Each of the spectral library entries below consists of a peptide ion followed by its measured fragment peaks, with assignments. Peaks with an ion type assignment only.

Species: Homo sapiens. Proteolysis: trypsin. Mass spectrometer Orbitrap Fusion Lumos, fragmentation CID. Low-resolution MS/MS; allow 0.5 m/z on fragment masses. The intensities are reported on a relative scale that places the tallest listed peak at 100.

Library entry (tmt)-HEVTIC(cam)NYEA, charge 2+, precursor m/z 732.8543
382.24  2% [y3]
485.31  3% [b6++]
542.35  25% [b7++]
567.28  8% [a3]
595.40  12% [b3]
623.88  61% [b8++]
656.29  11% [y5]
688.40  100% [b9++]
696.59  12% [b4]
697.48  3% [b4 isotope]
724.14  14% [prec-H2O++]
791.51  5% [b5-H2O]
809.57  29% [b5]
870.38  4% [y7]
969.55  13% [b6 or y8]
1083.60  10% [b7]
1246.68  4% [b8]
Probability: 99%

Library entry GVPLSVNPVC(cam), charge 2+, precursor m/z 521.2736
179.02  4% [y1]
367.21  4% [b4]
375.18  11% [y3]
489.26  100% [y4]
490.35  3% [y4 isotope]
512.36  20% [prec-H2O++]
535.32  36% [b6-H2O]
536.25  2% [b6-H2O isotope]
553.32  71% [b6]
588.24  3% [y5]
667.34  16% [b7]
675.28  9% [y6]
863.47  10% [b9]
Probability: 99%